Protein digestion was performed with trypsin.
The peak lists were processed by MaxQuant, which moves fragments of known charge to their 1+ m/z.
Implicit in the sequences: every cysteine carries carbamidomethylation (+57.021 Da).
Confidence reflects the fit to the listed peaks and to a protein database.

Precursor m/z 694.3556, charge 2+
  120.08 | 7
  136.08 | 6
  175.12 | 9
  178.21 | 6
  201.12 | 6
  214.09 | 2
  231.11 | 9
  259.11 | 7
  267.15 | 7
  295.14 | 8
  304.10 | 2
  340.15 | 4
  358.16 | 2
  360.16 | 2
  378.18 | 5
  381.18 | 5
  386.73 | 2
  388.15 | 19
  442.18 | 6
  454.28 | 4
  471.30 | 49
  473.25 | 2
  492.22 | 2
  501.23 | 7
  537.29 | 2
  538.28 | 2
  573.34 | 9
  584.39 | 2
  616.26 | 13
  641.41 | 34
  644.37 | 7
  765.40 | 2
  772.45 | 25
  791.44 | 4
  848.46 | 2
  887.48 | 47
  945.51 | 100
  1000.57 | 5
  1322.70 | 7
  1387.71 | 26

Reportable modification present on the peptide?
Yes. Reportable: cyclisation to pyroglutamate on the N-terminus.

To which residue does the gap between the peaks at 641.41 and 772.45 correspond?
For a gap of 131.04, the match is methionine (M), with residue mass 131.04.

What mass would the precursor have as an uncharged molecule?
1386.697 Da, i.e. (m/z − 1.00728) × 2.

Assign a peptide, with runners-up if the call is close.
(-17.03)-QFEIDMGIPAKR (confidence 99%)

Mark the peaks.
y4 at 471.30; y8 at 887.48; y6 at 641.41; precursor at 1387.71; y7 at 772.45; b3 at 388.15; b5 at 616.26; y1 at 175.12; a2 at 231.11; b4 at 501.23; b2 at 259.11; Imm-F at 120.08; y9 at 1000.57; y4-NH3 at 454.28; internal-EID-H2O at 340.15; y7²⁺ at 386.73; y5 at 584.39; internal-DMG at 304.10; a3 at 360.16; internal-EID at 358.16